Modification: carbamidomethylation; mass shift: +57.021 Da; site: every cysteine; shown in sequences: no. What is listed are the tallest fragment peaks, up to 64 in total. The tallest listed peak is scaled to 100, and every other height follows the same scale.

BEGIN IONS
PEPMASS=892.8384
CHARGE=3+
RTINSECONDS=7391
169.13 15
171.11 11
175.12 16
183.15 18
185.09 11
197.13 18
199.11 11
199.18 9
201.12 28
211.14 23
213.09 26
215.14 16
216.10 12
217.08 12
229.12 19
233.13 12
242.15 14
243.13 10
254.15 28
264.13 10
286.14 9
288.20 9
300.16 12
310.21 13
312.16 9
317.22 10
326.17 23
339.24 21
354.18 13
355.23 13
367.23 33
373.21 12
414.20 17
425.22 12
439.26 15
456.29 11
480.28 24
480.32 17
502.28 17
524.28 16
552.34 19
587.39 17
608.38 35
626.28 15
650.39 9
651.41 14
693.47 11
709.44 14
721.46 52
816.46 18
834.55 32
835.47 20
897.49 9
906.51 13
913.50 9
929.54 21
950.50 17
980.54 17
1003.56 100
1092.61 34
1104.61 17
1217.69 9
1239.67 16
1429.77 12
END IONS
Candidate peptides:
1) PVGIIGALIPTTNPDLTPAGQAVYGIK, 0.99
Monoisotopic mass: 2675.4898 Da; Error: +1.3 ppm; Backbone bonds with an ion: 16 of 26; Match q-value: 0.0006; Source protein: Aldehyde dehydrogenase domain-containing protein (HMPREF0397_1043, D5RCV8); Organism: Fusobacterium nucleatum
Peak annotations:
ion	m/z
a2	169.13
b2	197.13
internal IGA	242.15
b3	254.15
internal PTT	300.16
y3	317.22
internal PDL	326.17
a4	339.24
internal PAGQ	354.18
internal IIGA	355.23
b4	367.23
internal PTTN	414.20
internal PAGQA	425.22
y4	480.28
b5	480.32
y10²⁺	502.28
internal PAGQAV	524.28
b7	608.38
internal PTTNPD	626.28
y6	650.39
a8	693.47
b8	721.46
b9	834.55
y8	835.47
y9	906.51
y10	1003.56
y11	1104.61
y12	1217.69
y14	1429.77

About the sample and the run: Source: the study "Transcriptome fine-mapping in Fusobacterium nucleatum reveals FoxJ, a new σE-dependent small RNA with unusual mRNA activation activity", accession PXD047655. This one is from Fusobacterium nucleatum subsp. nucleatum ATCC 23726. Conditions of this sample: strain: ATCC 23726; material: cells; genome: NZ_CP028109.1. The sample was digested using trypsin. Instrument: Orbitrap Fusion; fragmentation: HCD.